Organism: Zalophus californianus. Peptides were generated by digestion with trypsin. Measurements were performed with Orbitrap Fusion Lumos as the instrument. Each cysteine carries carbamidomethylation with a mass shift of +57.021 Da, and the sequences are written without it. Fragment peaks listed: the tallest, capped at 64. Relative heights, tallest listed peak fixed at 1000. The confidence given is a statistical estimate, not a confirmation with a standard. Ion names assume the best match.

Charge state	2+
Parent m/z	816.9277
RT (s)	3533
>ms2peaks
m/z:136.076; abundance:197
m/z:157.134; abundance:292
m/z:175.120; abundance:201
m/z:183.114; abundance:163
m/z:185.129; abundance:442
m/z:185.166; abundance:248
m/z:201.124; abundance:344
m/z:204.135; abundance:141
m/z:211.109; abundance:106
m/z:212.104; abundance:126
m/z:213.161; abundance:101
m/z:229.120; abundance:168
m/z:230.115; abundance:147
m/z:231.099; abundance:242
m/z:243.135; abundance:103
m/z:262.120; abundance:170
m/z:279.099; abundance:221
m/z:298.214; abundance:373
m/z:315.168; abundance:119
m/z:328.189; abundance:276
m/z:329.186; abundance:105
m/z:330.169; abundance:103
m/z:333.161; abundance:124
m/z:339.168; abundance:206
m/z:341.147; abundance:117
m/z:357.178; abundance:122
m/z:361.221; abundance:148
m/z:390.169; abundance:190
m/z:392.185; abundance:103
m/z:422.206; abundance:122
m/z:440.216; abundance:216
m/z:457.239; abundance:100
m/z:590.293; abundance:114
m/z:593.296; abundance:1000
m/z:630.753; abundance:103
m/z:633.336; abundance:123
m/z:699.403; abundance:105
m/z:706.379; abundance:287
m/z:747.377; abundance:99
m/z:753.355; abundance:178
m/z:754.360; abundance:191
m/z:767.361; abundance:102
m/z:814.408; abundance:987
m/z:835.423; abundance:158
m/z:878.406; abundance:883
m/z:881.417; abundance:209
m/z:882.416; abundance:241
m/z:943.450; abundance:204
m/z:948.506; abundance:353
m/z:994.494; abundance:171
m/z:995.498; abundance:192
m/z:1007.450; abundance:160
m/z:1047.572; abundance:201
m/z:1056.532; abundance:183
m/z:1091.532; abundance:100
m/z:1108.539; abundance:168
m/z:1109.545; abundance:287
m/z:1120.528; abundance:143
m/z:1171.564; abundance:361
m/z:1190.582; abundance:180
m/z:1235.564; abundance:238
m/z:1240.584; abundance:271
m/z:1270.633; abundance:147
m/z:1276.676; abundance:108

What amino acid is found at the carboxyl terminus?
K, lysine.

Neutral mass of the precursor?
A neutral mass of 1631.841 Da follows from (m/z − 1.00728) × 2.

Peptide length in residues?
Residue count: 14.

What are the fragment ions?
136.076 imm. Y; 201.124 a2; 204.135 y2; 211.109 b2-H2O; 229.120 b2; 315.168 y3-H2O; 329.186 a3; 339.168 b3-H2O; 357.178 b3; 390.169 int. PYE; 440.216 b4-H2O; 457.239 int. VQTQ; 593.296 y5; 706.379 y6; 835.423 y7; 948.506 y8; 1047.572 y9; 1276.676 y11

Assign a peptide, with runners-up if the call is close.
EVQTQVLELPYEGK (0.99)

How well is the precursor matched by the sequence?
The m/z calculates to 816.9276, so the error is +0.1 ppm.

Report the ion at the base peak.
You are looking at y5 at m/z 593.296, which corresponds to the last 5 residues (PYEGK), charge 1+.

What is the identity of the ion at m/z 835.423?
Peak m/z 835.423 -> y7: the last 7 residues (ELPYEGK), charge 1+.

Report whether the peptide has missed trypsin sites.
There are none.